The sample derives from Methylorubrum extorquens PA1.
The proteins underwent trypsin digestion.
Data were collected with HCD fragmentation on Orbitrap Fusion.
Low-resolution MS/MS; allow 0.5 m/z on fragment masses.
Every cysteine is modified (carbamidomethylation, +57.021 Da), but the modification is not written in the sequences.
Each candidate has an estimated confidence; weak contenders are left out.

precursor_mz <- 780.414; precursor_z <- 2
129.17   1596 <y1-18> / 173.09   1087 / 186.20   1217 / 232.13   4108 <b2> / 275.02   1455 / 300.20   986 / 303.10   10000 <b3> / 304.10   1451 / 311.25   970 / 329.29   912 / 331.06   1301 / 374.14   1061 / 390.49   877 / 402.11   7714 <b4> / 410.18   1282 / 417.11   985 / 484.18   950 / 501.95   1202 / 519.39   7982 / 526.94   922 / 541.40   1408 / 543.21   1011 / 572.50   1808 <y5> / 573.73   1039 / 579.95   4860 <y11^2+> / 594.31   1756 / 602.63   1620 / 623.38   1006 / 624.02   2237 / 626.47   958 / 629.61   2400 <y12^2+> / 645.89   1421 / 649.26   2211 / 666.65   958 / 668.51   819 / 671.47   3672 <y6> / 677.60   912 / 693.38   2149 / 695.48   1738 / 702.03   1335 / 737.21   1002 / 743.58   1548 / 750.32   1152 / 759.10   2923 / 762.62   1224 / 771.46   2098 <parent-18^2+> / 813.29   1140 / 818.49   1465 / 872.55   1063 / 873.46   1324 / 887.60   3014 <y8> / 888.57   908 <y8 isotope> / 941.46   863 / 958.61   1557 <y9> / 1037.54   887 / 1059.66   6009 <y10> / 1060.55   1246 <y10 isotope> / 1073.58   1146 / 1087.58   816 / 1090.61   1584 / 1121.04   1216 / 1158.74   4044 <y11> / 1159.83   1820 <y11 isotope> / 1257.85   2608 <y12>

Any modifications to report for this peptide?
Yes, carbamylation on the N-terminus.

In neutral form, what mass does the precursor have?
1558.813 Da. Working: subtract the proton mass 1.00728 from the m/z, then multiply by 2.

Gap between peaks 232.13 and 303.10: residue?
Subtraction gives 70.97, which matches the residue mass of alanine (A) (71.04).

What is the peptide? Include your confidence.
- (carb)-MGAVVTATDVRPATK (highly likely)

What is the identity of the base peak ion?
Peak m/z 303.10 -> b3: the first 3 residues (MGA), charge 1+.

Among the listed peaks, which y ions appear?
y5, y6, y8, y9, y10, y11 and y12.